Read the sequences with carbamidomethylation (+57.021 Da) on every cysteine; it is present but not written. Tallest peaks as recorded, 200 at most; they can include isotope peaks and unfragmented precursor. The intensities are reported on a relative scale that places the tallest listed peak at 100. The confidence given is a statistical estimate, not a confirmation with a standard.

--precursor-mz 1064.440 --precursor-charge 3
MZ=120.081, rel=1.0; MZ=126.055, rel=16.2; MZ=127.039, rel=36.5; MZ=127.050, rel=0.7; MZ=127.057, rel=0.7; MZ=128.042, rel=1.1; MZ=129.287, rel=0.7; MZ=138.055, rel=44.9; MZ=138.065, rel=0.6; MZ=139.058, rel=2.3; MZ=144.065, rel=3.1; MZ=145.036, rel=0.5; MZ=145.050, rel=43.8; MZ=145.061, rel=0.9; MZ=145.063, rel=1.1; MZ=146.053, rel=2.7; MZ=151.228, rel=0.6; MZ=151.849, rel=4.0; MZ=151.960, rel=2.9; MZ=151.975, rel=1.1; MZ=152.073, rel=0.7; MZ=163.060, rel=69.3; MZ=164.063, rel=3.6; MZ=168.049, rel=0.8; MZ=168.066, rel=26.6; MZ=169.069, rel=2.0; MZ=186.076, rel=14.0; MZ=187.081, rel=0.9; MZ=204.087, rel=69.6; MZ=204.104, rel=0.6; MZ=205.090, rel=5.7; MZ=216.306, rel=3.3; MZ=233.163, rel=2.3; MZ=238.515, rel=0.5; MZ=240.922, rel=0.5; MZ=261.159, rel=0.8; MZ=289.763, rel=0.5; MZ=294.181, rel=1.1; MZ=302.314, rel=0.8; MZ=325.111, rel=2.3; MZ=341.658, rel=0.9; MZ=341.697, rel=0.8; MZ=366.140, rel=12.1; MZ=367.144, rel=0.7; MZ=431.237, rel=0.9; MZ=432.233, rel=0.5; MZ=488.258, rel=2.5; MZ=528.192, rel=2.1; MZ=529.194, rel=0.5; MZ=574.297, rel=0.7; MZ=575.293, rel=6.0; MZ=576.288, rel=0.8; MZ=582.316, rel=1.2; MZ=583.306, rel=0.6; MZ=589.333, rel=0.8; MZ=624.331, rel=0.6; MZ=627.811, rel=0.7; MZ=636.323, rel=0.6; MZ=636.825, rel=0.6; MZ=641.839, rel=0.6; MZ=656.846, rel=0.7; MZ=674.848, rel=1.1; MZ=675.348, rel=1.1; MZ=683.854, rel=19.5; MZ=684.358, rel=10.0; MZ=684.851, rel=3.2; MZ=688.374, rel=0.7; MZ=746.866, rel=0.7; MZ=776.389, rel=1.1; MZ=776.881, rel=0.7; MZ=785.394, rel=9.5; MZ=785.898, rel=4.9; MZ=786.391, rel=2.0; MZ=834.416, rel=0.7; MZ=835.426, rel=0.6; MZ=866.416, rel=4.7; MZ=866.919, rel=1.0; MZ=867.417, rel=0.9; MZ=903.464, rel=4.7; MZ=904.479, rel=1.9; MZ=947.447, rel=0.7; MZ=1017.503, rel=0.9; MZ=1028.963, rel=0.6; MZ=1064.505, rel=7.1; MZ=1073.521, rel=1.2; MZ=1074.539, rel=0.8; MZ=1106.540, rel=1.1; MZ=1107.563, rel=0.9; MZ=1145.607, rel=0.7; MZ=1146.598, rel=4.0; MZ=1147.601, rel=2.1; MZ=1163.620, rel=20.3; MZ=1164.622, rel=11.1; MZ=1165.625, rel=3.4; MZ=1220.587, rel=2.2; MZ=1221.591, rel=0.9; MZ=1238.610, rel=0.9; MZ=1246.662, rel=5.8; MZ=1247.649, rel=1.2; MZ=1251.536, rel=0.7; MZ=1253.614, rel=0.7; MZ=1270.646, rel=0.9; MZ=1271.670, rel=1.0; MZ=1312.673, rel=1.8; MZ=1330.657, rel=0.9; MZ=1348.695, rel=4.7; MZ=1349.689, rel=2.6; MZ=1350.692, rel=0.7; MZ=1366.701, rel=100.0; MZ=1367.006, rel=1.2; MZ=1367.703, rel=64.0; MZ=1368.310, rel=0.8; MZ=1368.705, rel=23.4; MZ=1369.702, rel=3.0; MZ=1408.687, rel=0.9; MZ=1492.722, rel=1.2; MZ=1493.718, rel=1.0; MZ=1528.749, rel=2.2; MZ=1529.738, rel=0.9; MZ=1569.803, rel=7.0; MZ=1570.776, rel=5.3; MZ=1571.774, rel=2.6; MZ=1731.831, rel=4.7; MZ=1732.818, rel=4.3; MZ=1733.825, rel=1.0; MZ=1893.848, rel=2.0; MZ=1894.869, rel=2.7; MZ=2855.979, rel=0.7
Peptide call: IFTN[Glycan:HexNAc2Hex10]ISGHFK picked at isotope +1
Assignment confidence: fairly confident, 90%
PTMs: an N-glycan of composition HexNAc2Hex10 on N4
Molecular formula: C131H208N16O74
Matched intensity: 63%
Cleavages seen: 4 of 9
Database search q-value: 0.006
Protein match: Mucin-2 (Fcgbpl1, E9PVG8)
Position in protein: 649-658
Organism: Mus musculus
Precursor neutral mass: 3190.298 Da (M+1 peak)
Peak annotations: 294.181 y(2), 488.258 y(4), 575.293 y(5), 903.464 y(8), 785.394 y(7)-NH3, 233.163 a(2), 138.055 HexNAc fragment oxonium, 144.065 HexNAc fragment oxonium, 168.066 HexNAc-2H2O oxonium, 186.076 HexNAc-H2O oxonium, 204.087 HexNAc oxonium, 366.140 HexHexNAc oxonium, 528.192 Hex2HexNAc oxonium, 582.316 Y0^2, 683.854 Y1^2, 866.416 Y3^2, 1163.620 Y0, 1366.701 Y1, 1569.803 Y2, 1731.831 Y3, 1893.848 Y4, 127.050 int. SG-H2O, 145.061 int. SG, 120.081 Imm-F, 139.058 HexNAc fragment oxonium isotope, 169.069 HexNAc-2H2O oxonium isotope, 187.081 HexNAc-H2O oxonium isotope, 205.090 HexNAc oxonium isotope, 367.144 HexHexNAc oxonium isotope, 529.194 Hex2HexNAc oxonium isotope, 684.358 Y1^2 isotope, 786.391 y(7)-NH3 isotope, 866.919 Y3^2 isotope, 867.417 Y3^2 2nd isotope, 1164.622 Y0 isotope, 1165.625 Y0 2nd isotope, 1367.703 Y1 isotope, 1368.705 Y1 2nd isotope, 1369.702 Y1 3rd isotope

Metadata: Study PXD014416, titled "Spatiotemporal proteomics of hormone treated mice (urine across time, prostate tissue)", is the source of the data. Taxon: Mus musculus. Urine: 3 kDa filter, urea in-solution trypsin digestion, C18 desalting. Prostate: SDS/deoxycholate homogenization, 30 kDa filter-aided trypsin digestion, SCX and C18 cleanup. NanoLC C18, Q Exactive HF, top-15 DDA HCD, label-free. Conditions of this sample: material: prostate; treatment: untreated; time: 8 weeks. enzyme=trypsin. Method used for fragmentation: HCD.